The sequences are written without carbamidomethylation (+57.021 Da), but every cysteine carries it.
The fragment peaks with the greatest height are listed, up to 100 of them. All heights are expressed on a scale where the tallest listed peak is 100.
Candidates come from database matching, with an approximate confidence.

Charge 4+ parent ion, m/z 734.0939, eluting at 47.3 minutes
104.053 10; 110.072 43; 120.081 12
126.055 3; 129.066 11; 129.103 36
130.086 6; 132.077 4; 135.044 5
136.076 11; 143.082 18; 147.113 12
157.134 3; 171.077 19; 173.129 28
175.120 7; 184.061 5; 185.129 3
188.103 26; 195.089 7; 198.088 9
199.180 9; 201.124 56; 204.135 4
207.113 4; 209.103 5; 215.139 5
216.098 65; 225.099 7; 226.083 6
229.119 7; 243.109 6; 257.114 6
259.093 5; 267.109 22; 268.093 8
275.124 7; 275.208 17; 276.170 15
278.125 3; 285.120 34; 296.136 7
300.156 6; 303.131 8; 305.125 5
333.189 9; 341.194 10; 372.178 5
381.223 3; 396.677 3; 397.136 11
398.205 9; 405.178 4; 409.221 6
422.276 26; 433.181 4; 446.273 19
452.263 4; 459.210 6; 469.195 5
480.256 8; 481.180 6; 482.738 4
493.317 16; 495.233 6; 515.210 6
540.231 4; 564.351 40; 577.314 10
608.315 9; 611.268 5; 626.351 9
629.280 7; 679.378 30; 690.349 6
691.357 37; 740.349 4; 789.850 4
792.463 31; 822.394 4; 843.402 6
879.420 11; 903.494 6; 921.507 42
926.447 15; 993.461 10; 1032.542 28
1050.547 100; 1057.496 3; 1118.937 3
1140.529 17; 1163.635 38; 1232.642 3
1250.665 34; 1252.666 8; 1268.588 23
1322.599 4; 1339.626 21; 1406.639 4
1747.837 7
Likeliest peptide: DINQDVLISYGHGDGGGGPTHEMLEHGK
Certainty: high, 90%
Modifications: none; Formula: C124H189N37O44S; Theoretical neutral mass: 2932.3410 Da; Share of listed intensity explained: 15%; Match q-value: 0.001; Residues the ladder does not order: D1-I2, N3-H12, G13-D14, G15-H21, E22-E25
Explained peaks: a2 = 201.124 | imm(H) = 110.072 | y1-18 = 129.103 | y1 = 147.113 | imm(Y) = 136.076 | y3 = 341.194 | imm(M) = 104.053 | b2 = 229.119 | y7 = 843.402 | y1-17 = 130.086 | y16^2 = 789.850 | y2 = 204.135 | y14 = 1406.639

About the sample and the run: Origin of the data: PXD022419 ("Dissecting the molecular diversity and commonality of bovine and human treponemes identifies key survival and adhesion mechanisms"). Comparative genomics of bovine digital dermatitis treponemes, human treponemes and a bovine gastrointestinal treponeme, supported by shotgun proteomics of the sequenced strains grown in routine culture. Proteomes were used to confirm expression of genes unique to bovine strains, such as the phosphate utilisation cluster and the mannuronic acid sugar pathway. Conditions of this sample: organism: Treponema phagedenis; material: cell pellet. enzyme=trypsin. The peptides were measured on Q Exactive.